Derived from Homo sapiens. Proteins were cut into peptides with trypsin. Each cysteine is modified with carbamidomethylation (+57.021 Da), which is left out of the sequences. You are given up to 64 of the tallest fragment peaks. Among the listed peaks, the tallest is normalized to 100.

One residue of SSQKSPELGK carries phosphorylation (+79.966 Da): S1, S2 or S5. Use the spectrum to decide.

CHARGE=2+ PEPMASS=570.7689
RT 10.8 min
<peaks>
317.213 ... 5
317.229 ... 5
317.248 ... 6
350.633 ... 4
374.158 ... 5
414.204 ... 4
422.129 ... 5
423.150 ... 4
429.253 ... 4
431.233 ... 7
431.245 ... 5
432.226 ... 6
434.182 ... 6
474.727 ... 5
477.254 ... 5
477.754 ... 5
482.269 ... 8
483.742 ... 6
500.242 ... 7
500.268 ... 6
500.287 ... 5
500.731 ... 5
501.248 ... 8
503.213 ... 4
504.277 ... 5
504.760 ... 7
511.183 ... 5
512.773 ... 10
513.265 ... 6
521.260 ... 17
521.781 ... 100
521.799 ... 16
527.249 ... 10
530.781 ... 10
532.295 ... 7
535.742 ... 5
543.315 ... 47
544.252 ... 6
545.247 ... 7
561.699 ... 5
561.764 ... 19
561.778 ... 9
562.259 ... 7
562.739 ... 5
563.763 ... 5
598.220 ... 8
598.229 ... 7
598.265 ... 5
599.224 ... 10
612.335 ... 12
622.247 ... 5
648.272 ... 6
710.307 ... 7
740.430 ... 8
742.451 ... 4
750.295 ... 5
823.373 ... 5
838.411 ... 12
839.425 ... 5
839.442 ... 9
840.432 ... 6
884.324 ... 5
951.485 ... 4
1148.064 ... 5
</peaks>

The residue carrying it is S5: SSQKS[Phospho]PELGK. A fit to b4 at 431.233, y6 at 710.307 and y7 at 838.411 is obtained with S5 and not with S2. S5 accounts for y9(2+) at 527.249, y6 at 710.307 and y7 at 838.411, which S1 cannot do.

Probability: 99%
Interpreted peaks:
317.213 y3
543.315 y5
710.307 y6
838.411 y7
483.742 y8(2+)
527.249 y9(2+)
431.233 b4
598.220 b5
612.335 y6-98
740.430 y7-98
474.727 y8-18(2+)
414.204 b4-17
500.242 b5-98
839.425 b8-98
521.781 prec-98(2+)
561.764 prec-18(2+)
562.259 prec-17(2+)